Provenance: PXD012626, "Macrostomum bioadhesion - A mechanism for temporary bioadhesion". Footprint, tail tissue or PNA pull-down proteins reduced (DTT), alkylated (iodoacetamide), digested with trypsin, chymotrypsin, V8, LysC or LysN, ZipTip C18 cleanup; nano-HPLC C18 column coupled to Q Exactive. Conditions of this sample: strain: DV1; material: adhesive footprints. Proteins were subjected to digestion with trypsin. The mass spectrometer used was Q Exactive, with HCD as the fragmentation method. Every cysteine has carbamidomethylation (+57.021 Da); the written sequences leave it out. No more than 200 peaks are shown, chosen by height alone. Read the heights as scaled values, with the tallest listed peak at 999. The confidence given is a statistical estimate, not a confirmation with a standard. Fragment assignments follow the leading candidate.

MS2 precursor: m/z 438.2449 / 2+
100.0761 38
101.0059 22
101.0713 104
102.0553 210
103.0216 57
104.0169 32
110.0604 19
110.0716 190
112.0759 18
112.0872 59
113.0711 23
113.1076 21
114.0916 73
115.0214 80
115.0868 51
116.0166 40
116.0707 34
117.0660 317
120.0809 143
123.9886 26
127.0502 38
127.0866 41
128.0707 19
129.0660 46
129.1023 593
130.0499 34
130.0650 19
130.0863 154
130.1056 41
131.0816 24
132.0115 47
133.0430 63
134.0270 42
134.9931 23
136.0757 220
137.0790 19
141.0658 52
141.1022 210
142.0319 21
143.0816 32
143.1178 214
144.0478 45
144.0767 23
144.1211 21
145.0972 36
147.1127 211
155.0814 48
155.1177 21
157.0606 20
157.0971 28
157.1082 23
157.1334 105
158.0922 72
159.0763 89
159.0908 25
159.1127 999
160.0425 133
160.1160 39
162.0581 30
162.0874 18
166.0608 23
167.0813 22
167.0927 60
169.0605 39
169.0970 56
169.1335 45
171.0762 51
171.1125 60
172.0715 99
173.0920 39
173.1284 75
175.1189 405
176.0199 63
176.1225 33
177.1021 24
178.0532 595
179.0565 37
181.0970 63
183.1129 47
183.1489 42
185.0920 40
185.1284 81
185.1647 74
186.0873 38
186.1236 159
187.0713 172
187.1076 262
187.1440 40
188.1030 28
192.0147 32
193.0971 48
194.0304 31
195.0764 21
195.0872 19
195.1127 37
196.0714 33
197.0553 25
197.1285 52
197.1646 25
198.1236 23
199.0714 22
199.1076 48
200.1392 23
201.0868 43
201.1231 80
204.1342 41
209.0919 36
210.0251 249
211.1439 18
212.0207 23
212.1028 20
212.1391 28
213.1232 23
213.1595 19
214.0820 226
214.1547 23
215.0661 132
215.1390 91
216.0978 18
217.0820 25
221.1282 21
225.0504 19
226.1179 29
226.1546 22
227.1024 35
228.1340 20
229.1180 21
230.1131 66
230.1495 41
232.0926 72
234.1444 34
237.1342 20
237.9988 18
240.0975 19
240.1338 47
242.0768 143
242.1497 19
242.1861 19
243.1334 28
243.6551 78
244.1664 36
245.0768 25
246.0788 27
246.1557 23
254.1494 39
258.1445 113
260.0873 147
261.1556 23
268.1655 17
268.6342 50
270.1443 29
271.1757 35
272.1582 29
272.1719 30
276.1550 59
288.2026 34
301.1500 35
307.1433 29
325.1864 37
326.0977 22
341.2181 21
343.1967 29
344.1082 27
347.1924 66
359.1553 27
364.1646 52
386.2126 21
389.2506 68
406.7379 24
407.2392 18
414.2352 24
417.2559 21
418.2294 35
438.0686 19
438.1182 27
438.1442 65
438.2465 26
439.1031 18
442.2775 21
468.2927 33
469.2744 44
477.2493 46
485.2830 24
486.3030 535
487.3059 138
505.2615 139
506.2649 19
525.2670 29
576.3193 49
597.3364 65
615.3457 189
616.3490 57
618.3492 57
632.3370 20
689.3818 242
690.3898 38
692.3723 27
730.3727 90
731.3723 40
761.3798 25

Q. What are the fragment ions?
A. 147.1127 [y1], 276.1550 [y2], 347.1924 [y3], 418.2294 [y4], 505.2615 [y5], 618.3492 [y6], 689.3818 [y7], 187.1076 [b2], 258.1445 [b3], 129.1023 [y1-H2O], 130.0863 [y1-NH3], 386.2126 [y8-NH3++], 169.0970 [b2-H2O], 240.1338 [b3-H2O], 159.1127 [a2], 230.1495 [a3], 438.2465 [parent++], 212.1028 [SAA-H2O internal], 230.1131 [SAA internal], 254.1494 [AIS-H2O internal], 272.1582 [AIS internal], 343.1967 [AISA internal], 359.1553 [SAAE internal], 102.0553 [E immonium], 160.1160 [a2 13C], 506.2649 [y5 13C], 690.3898 [y7 13C]

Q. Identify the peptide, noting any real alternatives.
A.
#1 SVAISAAEK: almost certain, 99%

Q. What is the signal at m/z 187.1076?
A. m/z 187.1076 is assigned as b2, that is, the first 2 residues (SV), charge 1+.